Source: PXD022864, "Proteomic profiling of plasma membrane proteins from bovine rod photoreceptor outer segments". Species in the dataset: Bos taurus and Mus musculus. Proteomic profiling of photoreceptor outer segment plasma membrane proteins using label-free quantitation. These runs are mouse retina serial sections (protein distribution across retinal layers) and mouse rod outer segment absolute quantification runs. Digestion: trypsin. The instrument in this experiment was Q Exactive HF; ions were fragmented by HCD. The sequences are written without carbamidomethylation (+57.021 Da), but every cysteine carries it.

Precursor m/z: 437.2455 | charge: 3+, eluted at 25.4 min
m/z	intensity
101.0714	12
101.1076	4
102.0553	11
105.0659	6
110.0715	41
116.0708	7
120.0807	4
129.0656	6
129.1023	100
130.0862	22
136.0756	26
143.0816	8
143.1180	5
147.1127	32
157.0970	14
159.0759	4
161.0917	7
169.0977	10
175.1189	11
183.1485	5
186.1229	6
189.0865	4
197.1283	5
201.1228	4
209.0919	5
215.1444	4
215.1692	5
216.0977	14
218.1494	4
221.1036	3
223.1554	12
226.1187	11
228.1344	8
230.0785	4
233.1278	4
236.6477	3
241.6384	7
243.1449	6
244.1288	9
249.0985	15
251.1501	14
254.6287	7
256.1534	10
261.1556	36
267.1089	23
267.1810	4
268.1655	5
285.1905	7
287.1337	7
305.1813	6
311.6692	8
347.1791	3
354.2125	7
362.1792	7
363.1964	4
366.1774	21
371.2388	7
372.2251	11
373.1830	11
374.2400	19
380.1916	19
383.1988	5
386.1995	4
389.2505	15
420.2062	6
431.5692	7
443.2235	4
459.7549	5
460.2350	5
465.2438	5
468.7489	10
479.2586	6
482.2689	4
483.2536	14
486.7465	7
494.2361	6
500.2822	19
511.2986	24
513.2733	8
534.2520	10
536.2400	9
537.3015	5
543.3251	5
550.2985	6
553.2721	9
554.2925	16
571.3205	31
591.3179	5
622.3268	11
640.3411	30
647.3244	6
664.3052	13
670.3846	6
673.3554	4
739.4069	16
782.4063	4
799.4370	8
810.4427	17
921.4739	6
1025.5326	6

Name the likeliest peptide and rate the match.
KGVSQAVEHINK
Probability correct: 99%

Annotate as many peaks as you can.
101.0714 = imm. Q, 101.1076 = a(1), 102.0553 = imm. E, 110.0715 = imm. H, 129.1023 = y(1)-H2O, 130.0862 = y(1)-NH3, 147.1127 = y(1), 157.0970 = internal GV, 169.0977 = b(2)-NH3, 186.1229 = b(2), 216.0977 = internal SQ, 223.1554 = internal HI-CO, 228.1344 = internal IN, 241.6384 = b(5)-H2O++, 243.1449 = y(2)-H2O, 244.1288 = y(2)-NH3, 249.0985 = internal EH-H2O, 251.1501 = internal HI, 256.1534 = y(4)++, 261.1556 = y(2), 267.1089 = internal EH, 267.1810 = b(3)-H2O, 268.1655 = b(3)-NH3, 285.1905 = b(3), 287.1337 = internal SQA, 311.6692 = y(5)-H2O++, 354.2125 = b(4)-H2O, 362.1792 = internal EHI-H2O, 366.1774 = internal VEH, 372.2251 = b(4), 374.2400 = y(3), 380.1916 = internal EHI, 431.5692 = p-NH3+++, 460.2350 = b(9)-NH3++, 468.7489 = b(9)++, 479.2586 = internal VEHI, 482.2689 = b(5)-H2O, 483.2536 = b(5)-NH3, 494.2361 = internal EHIN, 500.2822 = b(5), 511.2986 = y(4), 513.2733 = y(9)++, 543.3251 = a(6), 554.2925 = b(6)-NH3, 571.3205 = b(6), 591.3179 = y(11)++, 622.3268 = y(5)-H2O, 640.3411 = y(5), 670.3846 = b(7), 739.4069 = y(6), 782.4063 = b(8)-NH3, 799.4370 = b(8), 810.4427 = y(7), 921.4739 = y(8)-NH3, 1025.5326 = y(9)

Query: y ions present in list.
y1, y2, y3, y4, y5, y6, y7, y9 and y11.

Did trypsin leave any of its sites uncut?
1 in total, after K1.